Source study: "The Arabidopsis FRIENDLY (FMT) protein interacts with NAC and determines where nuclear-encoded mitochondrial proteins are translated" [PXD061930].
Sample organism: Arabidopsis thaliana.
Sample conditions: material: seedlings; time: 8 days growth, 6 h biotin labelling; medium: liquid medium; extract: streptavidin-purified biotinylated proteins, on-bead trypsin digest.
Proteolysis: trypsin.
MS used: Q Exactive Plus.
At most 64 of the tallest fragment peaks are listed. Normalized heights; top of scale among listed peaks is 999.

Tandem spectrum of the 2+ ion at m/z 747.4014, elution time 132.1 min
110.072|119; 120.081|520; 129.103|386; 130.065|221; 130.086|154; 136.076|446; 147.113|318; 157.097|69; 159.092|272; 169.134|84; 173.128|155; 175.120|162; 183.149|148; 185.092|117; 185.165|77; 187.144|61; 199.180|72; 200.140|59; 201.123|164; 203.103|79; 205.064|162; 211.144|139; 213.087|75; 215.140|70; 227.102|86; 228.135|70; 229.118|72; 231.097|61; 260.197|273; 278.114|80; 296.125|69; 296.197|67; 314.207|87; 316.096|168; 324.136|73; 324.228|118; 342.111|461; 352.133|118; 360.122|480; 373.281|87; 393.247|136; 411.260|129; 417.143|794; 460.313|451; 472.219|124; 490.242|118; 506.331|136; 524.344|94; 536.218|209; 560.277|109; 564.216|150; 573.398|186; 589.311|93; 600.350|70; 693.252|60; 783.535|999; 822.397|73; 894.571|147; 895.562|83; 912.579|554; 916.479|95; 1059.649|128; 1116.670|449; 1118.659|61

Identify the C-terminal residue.
K (lysine).

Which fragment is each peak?
y1 +K	147.11
y2 +L	260.20
y3 +I	373.28
y4 +S	460.31
y5 +I	573.40
y7 +PI	783.54
y8 +E	912.58
y9 +F	1059.65
y10 +G	1116.67
b2 +ET	231.10
y1-18	129.10
y1-17	130.09
y8-18	894.57
b2-18	213.09
b3-18	360.12
b4-18	417.14
b5-18	564.22
b6-18	693.25
a2	203.10
internal IS-28	173.13
internal PI-28	183.15
internal IS	201.12
internal M[+15.9949]G	205.06
internal PI	211.14
internal EP	227.10
internal IIS-18	296.20
internal IIS	314.21
internal PII	324.23
internal M[+15.9949]GF	352.13
internal PIIS	411.26
internal PIISI	524.34
imm. F	120.08

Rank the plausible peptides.
ETM[+15.9949]GFEPIISILK
Probability correct: 0.99

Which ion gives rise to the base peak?
m/z 783.535 is assigned as y7, that is, the last 7 residues (PIISILK), charge 1+.